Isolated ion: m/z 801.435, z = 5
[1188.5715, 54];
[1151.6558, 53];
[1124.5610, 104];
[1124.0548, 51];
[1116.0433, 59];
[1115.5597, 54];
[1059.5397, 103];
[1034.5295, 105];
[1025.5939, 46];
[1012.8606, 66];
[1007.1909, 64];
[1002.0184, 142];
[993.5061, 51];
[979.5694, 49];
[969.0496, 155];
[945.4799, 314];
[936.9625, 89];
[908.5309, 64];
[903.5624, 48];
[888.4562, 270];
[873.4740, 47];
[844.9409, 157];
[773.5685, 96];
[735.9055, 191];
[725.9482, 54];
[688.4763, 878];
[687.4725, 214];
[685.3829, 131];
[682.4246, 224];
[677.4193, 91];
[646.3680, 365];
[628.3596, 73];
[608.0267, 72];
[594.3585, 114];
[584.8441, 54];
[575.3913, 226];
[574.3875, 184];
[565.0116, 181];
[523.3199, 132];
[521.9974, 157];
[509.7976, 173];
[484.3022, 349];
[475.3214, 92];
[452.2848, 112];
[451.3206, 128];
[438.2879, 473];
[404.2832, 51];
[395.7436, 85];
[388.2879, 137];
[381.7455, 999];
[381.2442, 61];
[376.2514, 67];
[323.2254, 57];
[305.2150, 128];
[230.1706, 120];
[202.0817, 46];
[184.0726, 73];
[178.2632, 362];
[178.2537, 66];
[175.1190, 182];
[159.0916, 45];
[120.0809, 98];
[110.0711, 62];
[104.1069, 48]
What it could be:
1. (tmtpro)-AFAM(ox)IIDK(tmtpro)LEEDINSSMTNSTAASRPPVTLR [0.90]
Mods: a TMTpro tag on the N-terminus, oxidation on M4 and a TMTpro tag on K8
Formula: C160[13C]14H290N42[15N]4O56S2
Calculated mass: 4002.1051 Da
Matched intensity: 31%
Cleavages seen: 17 of 30
Taxon: Mus musculus
Precursor neutral mass: 4002.139 Da
Fragment assignments: 175.1190 y1+; 682.4246 y6+; 584.8441 y11++; 628.3596 y12++; 685.3829 y13++; 735.9055 y14++; 844.9409 y16++; 888.4562 y17++; 945.4799 y18++; 1002.0184 y19++; 1059.5397 y20++; 1124.0548 y21++; 1188.5715 y22++; 1012.8606 y25+++; 376.2514 b1+; 523.3199 b2+; 594.3585 b3+; 908.5309 y8-NH3+; 979.5694 y9-NH3+; 1151.6558 y11-NH3+; 936.9625 y18-NH3++; 993.5061 y19-NH3++; 903.5624 b6-CH4SO+; 120.0809 imm F; 305.2150 whole tag; 1124.5610 y21++ 13C

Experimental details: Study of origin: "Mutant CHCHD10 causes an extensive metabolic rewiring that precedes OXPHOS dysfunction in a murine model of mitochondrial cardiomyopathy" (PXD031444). Sample organism: Mus musculus. The sample: material: heart. Enzyme used for proteolysis: trypsin. MS instrument: Orbitrap Fusion Lumos | fragmentation: HCD.